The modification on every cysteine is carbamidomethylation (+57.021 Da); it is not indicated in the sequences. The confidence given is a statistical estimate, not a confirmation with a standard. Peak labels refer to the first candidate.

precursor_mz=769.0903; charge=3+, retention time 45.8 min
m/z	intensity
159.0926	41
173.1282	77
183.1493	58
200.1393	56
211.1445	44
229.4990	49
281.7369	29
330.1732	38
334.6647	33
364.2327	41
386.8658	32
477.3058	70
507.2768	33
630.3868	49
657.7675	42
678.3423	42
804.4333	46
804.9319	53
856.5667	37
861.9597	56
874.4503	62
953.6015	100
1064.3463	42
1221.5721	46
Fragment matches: 364.2327 -> b3; 477.3058 -> y8 2+; 630.3868 -> y5; 856.5667 -> y7; 874.4503 -> b7; 953.6015 -> y8; 1221.5721 -> b10-H2O
ID: LIHFYEAYDSLPLLIEQLK [fairly high, 90%]
Modifications: none
Molecular formula: C111H169N23O30
Monoisotopic mass: 2304.2406 Da
Precursor error: +3.7 ppm
Intensity explained: 34%
Backbone bonds with an ion: 5 of 18
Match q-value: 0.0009
Measured neutral mass: 2304.249 Da
Residues the ladder does not order: L1-H3, F4-A7, Y8-L11, I15-K19

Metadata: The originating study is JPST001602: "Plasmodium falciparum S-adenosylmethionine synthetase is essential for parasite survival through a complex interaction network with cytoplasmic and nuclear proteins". Sample conditions: organism: Plasmodium falciparum; strain: NF54; extract: streptavidin pull-down of biotinylated proteins; method: nanoLC-MS/MS Orbitrap Exploris 480 DDA positive mode. The proteins were cleaved with trypsin. The fragments were produced by HCD.